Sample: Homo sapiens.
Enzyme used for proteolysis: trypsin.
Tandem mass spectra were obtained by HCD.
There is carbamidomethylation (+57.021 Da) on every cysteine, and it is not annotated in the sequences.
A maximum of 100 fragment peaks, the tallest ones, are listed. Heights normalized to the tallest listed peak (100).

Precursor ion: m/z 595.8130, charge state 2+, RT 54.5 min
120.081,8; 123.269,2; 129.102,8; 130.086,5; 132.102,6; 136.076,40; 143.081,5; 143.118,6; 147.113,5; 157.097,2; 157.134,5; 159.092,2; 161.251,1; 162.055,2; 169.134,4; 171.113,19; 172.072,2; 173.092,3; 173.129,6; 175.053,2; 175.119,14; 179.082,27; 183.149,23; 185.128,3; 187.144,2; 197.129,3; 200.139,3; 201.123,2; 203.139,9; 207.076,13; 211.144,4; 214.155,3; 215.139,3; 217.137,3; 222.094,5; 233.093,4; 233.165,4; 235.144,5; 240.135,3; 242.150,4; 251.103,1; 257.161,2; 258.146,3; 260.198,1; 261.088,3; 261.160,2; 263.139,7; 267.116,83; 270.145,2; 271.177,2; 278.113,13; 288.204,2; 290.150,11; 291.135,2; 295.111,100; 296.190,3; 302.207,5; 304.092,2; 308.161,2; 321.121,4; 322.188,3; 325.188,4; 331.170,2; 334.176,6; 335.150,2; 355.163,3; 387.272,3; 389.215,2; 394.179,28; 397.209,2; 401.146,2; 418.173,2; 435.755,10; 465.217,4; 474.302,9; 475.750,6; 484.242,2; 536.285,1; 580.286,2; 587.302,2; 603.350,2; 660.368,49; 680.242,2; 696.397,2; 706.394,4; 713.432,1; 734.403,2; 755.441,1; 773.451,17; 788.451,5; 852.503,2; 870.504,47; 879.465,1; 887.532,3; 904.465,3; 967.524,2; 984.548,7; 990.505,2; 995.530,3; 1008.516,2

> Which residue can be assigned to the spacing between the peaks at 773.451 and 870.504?
Spacing 97.053 -> proline (P), residue mass 97.053.

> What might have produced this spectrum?
[+43.0058]-YNPIGESVLR, probability 99%

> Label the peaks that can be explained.
- 175.119: y1
- 288.204: y2
- 387.272: y3
- 474.302: y4
- 603.350: y5
- 660.368: y6
- 773.451: y7
- 870.504: y8
- 435.755: y8++
- 984.548: y9
- 207.076: b1
- 321.121: b2
- 418.173: b3
- 271.177: y2-NH3
- 755.441: y7-H2O
- 967.524: y9-NH3
- 304.092: b2-NH3
- 401.146: b3-NH3
- 179.082: a1
- 587.302: precursor-NH3++
- 325.188: internal NPI
- 397.209: internal PIGE
- 484.242: internal PIGES
- 136.076: Imm-Y

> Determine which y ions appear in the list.
y1, y2, y3, y4, y5, y6, y7, y8 and y9.

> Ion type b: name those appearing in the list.
b1, b2 and b3.

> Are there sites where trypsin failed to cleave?
Missed sites: 0.

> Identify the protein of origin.
AMP deaminase 2 (AMPD2, Q01433), residues 440 to 449.